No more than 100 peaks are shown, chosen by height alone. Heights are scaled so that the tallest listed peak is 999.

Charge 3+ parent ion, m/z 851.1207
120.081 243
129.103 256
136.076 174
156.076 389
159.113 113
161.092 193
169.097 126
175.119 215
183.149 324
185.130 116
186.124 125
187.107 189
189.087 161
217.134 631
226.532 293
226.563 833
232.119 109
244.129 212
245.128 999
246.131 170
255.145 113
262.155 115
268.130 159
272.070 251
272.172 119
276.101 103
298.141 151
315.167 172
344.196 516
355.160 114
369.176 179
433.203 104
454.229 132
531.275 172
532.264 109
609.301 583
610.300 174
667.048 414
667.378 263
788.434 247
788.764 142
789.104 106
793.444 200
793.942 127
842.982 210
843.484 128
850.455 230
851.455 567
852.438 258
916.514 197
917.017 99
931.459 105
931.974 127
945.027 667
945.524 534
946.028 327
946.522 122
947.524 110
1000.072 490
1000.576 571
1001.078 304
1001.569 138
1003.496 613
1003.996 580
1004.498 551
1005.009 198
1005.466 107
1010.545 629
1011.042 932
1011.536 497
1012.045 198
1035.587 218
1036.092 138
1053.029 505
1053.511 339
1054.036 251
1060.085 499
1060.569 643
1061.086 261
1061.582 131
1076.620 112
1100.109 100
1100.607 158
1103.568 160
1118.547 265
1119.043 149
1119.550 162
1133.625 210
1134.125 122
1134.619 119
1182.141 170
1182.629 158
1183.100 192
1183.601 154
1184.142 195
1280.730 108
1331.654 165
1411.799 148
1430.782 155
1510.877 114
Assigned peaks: y1+ at 156.076; y2+ at 255.145; y5+ at 609.301; y15++ at 793.444; y16++ at 842.982; y17++ at 916.514; y18++ at 945.027; y19++ at 1010.545; y20++ at 1060.085; y21++ at 1133.625; y22++ at 1182.141; y22+++ at 788.434; b2+ at 189.087; b4+ at 433.203; b10+ at 1053.511; b3-H2O+ at 268.130; a2+ at 161.092; int(VSAG) at 315.167; int(PFV) at 344.196; int(PQE) at 355.160; int(PQEV) at 454.229; F immonium at 120.081; y5+ isotope at 610.300; y22+++ isotope at 788.764; y22+++ 2nd isotope at 789.104; y15++ isotope at 793.942; y16++ isotope at 843.484; y17++ isotope at 917.017; y18++ isotope at 945.524; y18++ 2nd isotope at 946.028; y18++ 3rd isotope at 946.522; y19++ isotope at 1011.042; y19++ 2nd isotope at 1011.536; y19++ 3rd isotope at 1012.045; y21++ isotope at 1134.125; y21++ 2nd isotope at 1134.619
Top candidate: STPFVMGFVSAGGRPLPLKPQEVH [near certain]
Mods: none | Molecular formula: C117H183N31O31S | Share of listed intensity explained: 38% | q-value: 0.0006 | Protein match: Transcription termination/antitermination protein NusG (nusG, H9UCM8) | Location: 253-276 | Species: Fervidobacterium pennivorans | Neutral mass: 2550.340 Da | Cleavage: one end was not made by the enzyme | Order not fixed by the main ion series: S1-T2, A11-K19, P20-E22

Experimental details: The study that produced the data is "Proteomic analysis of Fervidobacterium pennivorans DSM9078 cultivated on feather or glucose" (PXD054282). Sample: Fervidobacterium pennivorans DSM 9078. Conditions of this sample: strain: DSM 9078; genome: CP003260. Cleavage enzyme: trypsin. Recorded on Orbitrap Exploris 480.